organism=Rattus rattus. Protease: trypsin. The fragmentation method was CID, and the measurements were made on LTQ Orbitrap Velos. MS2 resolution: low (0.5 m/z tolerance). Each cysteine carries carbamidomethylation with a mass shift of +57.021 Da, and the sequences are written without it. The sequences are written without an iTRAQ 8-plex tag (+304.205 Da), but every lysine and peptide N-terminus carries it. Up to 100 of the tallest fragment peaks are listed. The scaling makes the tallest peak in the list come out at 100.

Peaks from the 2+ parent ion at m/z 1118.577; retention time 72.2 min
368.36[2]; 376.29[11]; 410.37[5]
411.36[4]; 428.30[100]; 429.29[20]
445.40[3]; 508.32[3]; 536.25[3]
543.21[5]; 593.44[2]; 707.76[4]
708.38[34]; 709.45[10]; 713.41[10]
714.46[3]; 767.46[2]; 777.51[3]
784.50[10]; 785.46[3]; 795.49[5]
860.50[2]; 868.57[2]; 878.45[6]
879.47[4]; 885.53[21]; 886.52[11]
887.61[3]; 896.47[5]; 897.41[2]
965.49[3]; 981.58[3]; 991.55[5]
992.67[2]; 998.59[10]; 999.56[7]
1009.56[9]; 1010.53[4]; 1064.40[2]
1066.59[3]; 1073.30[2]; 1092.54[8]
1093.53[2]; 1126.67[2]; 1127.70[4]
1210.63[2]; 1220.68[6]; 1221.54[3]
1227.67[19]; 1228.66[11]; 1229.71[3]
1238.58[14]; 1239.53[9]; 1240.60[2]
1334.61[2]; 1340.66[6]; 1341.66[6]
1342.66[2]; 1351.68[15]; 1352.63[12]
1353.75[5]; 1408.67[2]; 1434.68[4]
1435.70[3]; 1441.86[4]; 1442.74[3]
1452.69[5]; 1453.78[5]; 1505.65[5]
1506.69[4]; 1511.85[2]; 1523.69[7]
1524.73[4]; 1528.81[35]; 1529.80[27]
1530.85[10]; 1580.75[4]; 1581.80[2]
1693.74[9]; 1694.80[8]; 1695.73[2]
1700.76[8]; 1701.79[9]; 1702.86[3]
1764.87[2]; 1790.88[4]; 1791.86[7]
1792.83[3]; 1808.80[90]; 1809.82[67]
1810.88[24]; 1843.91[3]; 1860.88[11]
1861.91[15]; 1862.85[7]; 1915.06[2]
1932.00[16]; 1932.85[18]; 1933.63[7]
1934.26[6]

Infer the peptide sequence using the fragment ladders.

The precursor appears at m/z 1118.577 with charge 2+; its neutral mass is 2235.139 Da.

Start at 19.018 (water plus a proton) and follow the y series from the C-terminus:
y? 428.30: +409.28 = a gap, not read here
y? 543.21: +114.91 = D
y? 713.41: +170.20 = a gap consistent with A + V, or G + L/I
y? 784.50: +71.09 = A
y? 885.53: +101.03 = T
y? 998.59: +113.06 = L/I
y? 1126.67: +128.08 = Q
y? 1227.67: +101.00 = T
y? 1441.86: +214.19 = a gap consistent with D + V, or L/I + T
y? 1528.81: +86.95 = S
y? 1860.88: +332.07 = a gap, not read here
From the final y ion to the full peptide (MH+): 375.27 = A with the terminal +304.21

b-ion series, N-terminus onward, starting at 1.007 (a proton):
b1 376.29: +375.28 = A with the terminal +304.21
b2 536.25: +159.96 = C(+57.02)
b3 593.44: +57.19 = G
b4 708.38: +114.94 = D
b5 795.49: +87.11 = S
b6 896.47: +100.98 = T
b7 1009.56: +113.09 = L/I
b9 1238.58: +229.02 = a gap consistent with D + N, or Q + T
b10 1351.68: +113.10 = L/I
b11 1452.69: +101.01 = T
b12 1523.69: +71.00 = A
b13 1580.75: +57.06 = G
b14 1693.74: +112.99 = L/I
b15 1808.80: +115.06 = D
Step from the last b ion to MH+ less water: 409.34 = a gap, not read here

Together the steps give ACGDSTLTQLTAGLD<gap 409.28>, with each open stretch written as its mass. L is written for L/I.

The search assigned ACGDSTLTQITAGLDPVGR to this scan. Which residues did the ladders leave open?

PVGR accounts for the 409.28 gap (calc. 409.244).
Peptide mass: 2235.147 Da (calculated).

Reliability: confident
Peak annotations: {"y4": 428.30, "b15": 1808.80, "b15 13C": 1809.82, "y15": 1528.81, "b4": 708.38, "y15 13C": 1529.80, "y9": 885.53, "y4 13C": 429.29, "y12": 1227.67, "b10": 1351.68, "y18 13C": 1861.91, "b9": 1238.58, "b10 13C": 1352.63, "y9 13C": 886.52, "b1": 376.29, "y18": 1860.88, "y12 13C": 1228.66, "b4 13C": 709.45, "y7": 713.41, "y10": 998.59, "y8": 784.50, "b14": 1693.74, "b7": 1009.56, "b9 13C": 1239.53, "b8-H2O": 1092.54, "b14 13C": 1694.80, "b15-NH3": 1791.86, "b12": 1523.69, "y10 13C": 999.56, "b6-H2O": 878.45, "b9-H2O": 1220.68, "b6": 896.47, "b11": 1452.69, "y5": 543.21, "b7-H2O": 991.55, "b5": 795.49, "b11 13C": 1453.78, "b12 13C": 1524.73, "b7 13C": 1010.53, "b11-H2O": 1434.68, "b13": 1580.75, "y14": 1441.86, "b15-H2O": 1790.88, "b6-H2O 13C": 879.47, "b2": 536.25, "a2": 508.32, "y8 13C": 785.46, "y14 13C": 1442.74, "y7 13C": 714.46, "y18-NH3": 1843.91, "b15-NH3 13C": 1792.83, "b5-H2O": 777.51, "y15-NH3": 1511.85, "b6 13C": 897.41, "y11": 1126.67, "b10-NH3": 1334.61, "b3": 593.44, "b7-H2O 13C": 992.67, "b13 13C": 1581.80}